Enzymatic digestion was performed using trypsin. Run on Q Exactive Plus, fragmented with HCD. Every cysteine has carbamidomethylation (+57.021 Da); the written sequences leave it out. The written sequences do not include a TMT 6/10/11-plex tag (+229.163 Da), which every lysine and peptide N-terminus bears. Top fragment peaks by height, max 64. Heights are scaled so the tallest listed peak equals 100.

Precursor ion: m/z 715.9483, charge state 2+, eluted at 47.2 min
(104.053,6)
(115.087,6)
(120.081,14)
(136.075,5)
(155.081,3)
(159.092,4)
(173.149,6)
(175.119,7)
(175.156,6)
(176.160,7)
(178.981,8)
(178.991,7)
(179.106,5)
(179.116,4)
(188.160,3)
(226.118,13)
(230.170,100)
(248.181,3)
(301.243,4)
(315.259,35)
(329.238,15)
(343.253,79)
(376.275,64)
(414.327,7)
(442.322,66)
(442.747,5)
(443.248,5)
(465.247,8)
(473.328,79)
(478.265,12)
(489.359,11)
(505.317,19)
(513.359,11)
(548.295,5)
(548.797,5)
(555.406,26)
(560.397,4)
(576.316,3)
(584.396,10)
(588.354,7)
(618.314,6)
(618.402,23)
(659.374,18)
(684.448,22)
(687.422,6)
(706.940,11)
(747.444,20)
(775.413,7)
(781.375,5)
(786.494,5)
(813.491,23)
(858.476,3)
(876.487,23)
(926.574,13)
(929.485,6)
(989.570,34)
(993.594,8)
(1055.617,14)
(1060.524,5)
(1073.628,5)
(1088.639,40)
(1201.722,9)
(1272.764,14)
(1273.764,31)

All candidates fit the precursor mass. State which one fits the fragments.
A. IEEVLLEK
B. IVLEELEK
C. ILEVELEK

Option B.

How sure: 99%
What each peak is: 230.17 is whole tag | 315.26 is a1 | 343.25 is b1 | 376.28 is y1 | 414.33 is a2 | 442.32 is b2 | 505.32 is y2 | 555.41 is b3 | 618.40 is y3 | 684.45 is b4 | 706.94 is precursor-H2O++ | 747.44 is y4 | 813.49 is b5 | 858.48 is y5-H2O | 876.49 is y5 | 926.57 is b6 | 989.57 is y6 | 1055.62 is b7 | 1088.64 is y7